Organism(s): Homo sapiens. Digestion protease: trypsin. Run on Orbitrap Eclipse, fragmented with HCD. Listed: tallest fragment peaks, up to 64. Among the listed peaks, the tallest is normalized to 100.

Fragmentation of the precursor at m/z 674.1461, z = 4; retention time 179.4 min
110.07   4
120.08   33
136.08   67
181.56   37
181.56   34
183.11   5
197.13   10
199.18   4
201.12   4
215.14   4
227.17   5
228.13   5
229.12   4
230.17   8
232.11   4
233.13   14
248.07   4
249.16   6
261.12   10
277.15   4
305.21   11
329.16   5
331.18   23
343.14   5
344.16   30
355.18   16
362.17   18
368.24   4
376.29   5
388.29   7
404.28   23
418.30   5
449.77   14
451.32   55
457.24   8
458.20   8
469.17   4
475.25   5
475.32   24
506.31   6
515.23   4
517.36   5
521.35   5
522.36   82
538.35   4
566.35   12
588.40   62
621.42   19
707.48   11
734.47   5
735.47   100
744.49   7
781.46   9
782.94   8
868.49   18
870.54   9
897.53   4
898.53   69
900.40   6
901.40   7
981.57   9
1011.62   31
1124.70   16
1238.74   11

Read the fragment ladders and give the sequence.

Taking the precursor at m/z 674.1461 with its charge of 4+, we get a neutral mass of 2692.555 Da.

y ions: C-terminus first, starting mass water plus a proton (19.018):
y1 451.32: +432.30 = K(+304.21)
y2 522.36: +71.04 = A
y3 621.42: +99.06 = V
y4 781.46: +160.04 = C(+57.02)
y5 868.49: +87.03 = S
y6 981.57: +113.08 = L/I
From the last y ion up to MH+: 1711.99 = an open gap

b ions in order from the N-terminus, measured from a proton (1.007):
b1 404.28: +403.27 = V with the terminal +304.21
b2 475.32: +71.04 = A
b3 588.40: +113.08 = L/I
b4 735.47: +147.07 = F
b5 898.53: +163.06 = Y
b6 1011.62: +113.09 = L/I
b7 1124.70: +113.08 = L/I
b8 1238.74: +114.04 = N

The complement of y 981.57 lies 474.26 from b 1238.74: an open gap

Combined: [TMTpro]-VALFYLLN[474.26 Da]LSC[Carbamidomethyl]VAK[TMTpro]. These steps give only the mass of each gap. Each L may be isoleucine.

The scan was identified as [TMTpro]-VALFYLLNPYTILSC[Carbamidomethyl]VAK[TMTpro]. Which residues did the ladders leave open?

474.26 Da is PYTI, whose residues add up to 474.248.
The peptide's calculated mass is 2692.552 Da.

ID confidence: 99%
Matched peaks: imm(F) 120.08 | imm(Y) 136.08 | internal LS-18 183.11 | internal TI-18 197.13 | internal LL-28 199.18 | internal LS 201.12 | internal TI 215.14 | internal LL 227.17 | internal LN 228.13 | internal PY-28 233.13 | internal SC[Carbamidomethyl] 248.07 | internal YL-28 249.16 | internal PY 261.12 | internal YL 277.15 | cleaved tag 305.21 | internal PYT-18 344.16 | internal PYT 362.17 | a_1 376.29 | b_1 404.28 | y_1 451.32 | internal PYTI 475.25 | b_2 475.32 | y_2 522.36 | b_3 588.40 | y_3 621.42 | a_4 707.48 | b_4 735.47 | y_4 781.46 | y_5 868.49 | a_5 870.54 | b_5 898.53 | y_6 981.57 | b_6 1011.62 | b_7 1124.70 | b_8 1238.74